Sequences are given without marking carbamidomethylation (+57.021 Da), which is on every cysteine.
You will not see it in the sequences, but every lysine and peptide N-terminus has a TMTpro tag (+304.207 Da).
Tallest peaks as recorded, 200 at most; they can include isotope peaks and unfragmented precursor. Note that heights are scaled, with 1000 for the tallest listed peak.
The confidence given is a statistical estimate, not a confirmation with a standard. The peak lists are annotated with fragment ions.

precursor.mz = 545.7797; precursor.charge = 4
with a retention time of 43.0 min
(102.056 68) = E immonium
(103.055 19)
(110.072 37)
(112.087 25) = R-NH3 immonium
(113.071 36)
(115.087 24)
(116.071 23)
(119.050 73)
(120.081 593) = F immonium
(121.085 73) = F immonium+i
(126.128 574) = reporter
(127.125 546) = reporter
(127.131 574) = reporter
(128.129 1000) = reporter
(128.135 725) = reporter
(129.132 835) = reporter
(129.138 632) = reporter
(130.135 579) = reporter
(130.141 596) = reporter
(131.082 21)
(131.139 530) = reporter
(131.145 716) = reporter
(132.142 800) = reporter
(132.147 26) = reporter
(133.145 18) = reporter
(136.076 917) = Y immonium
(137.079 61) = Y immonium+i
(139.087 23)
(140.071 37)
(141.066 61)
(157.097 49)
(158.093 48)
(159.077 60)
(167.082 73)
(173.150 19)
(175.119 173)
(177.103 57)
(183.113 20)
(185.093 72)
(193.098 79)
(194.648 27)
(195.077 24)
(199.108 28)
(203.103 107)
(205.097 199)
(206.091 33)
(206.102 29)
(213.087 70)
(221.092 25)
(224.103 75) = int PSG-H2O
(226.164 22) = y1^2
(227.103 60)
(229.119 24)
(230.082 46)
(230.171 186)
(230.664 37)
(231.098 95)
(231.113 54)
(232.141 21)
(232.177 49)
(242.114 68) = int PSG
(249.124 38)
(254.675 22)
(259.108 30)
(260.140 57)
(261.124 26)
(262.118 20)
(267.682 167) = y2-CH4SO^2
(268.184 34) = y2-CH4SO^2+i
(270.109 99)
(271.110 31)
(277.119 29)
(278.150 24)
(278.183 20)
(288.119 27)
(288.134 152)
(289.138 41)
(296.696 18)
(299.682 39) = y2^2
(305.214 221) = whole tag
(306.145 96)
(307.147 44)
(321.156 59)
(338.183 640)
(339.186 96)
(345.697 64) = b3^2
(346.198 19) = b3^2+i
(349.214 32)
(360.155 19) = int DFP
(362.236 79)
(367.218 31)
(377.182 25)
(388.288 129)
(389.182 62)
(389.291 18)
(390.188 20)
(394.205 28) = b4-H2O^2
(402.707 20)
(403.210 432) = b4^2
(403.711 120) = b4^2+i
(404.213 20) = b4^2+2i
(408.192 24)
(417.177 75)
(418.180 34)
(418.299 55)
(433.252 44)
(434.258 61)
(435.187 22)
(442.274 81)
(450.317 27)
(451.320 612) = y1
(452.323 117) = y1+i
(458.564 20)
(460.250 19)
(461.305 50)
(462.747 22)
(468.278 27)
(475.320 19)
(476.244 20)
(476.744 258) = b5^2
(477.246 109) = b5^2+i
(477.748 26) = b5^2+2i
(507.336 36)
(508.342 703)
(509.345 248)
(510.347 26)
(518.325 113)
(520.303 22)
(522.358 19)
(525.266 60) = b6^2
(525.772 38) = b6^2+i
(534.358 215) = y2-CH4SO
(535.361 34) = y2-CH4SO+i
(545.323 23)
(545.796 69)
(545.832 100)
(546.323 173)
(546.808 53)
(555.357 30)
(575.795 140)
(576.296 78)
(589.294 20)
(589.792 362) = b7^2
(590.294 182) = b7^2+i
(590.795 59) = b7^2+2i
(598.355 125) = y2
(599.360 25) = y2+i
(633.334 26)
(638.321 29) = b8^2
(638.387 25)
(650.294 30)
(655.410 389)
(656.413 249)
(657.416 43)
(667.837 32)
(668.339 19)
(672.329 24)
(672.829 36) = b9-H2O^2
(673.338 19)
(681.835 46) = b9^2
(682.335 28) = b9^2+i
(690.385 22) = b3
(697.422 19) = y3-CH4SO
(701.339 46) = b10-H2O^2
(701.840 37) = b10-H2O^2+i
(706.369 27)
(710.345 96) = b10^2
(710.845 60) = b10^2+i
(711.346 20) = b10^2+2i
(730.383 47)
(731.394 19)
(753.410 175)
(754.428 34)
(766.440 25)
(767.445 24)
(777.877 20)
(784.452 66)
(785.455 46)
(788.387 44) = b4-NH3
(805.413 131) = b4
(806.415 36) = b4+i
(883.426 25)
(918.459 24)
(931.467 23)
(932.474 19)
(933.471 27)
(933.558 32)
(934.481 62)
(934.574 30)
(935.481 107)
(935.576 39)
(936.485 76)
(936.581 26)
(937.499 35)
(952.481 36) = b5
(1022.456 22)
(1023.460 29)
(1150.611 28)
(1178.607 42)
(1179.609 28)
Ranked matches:
1. RNDDFPEPSGYM(ox)K 99%
Elemental formula: C83[13C]14H148N20[15N]4O30S
Calculated monoisotopic mass: 2179.0865 Da
Share of listed intensity explained: 62%
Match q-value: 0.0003
Observed mass: 2179.090 Da
Residues whose order the peaks leave open: R1-D3

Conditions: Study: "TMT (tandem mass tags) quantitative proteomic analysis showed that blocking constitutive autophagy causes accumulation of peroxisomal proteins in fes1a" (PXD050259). The analysed material came from Arabidopsis thaliana. Recorded for this sample: material: seedlings; medium: MS solid medium. Protease used: trypsin. These are HCD spectra acquired on Q Exactive HF.